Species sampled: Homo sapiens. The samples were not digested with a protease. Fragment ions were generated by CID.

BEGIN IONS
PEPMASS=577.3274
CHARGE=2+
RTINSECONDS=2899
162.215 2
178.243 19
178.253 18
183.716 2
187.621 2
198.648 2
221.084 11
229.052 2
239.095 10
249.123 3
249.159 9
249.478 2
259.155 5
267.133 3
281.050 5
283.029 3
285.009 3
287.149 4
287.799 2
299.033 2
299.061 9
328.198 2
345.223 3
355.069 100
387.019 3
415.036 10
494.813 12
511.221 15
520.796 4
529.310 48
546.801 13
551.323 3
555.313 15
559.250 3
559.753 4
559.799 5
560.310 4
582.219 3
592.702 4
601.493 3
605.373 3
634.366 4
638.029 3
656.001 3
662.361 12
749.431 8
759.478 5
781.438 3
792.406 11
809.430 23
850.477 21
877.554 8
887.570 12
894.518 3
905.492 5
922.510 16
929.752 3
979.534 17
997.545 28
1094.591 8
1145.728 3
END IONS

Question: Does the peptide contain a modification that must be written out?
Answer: No reportable modification.

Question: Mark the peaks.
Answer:
| m/z | ion |
|---|---|
| 997.545 | y9 |
| 809.430 | b7 |
| 850.477 | y8 |
| 979.534 | b9 |
| 922.510 | b8 |
| 662.361 | b6 |
| 792.406 | b7-NH3 |
| 749.431 | y7 |
| 905.492 | b8-NH3 |
| 634.366 | a6 |
| 287.149 | b2-NH3 |
| 894.518 | a8 |
| 605.373 | y5 |
| 781.438 | a7 |
| 345.223 | y3 |
| 328.198 | y3-NH3 |

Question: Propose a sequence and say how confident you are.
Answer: RFTGSIFIGR
How sure: 0.99
Other candidates: none found

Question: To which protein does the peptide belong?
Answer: 5'-3' exoribonuclease 1 (XRN1, Q8IZH2), residues 930 to 939.

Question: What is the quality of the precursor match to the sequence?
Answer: The calculated m/z comes out at 577.3275, for an error of -0.1 ppm.

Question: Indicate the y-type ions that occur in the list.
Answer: y3, y5, y7, y8 and y9.

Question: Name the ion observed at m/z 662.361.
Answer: The ion at m/z 662.361 is b6, corresponding to the first 6 residues (RFTGSI), charge 1+.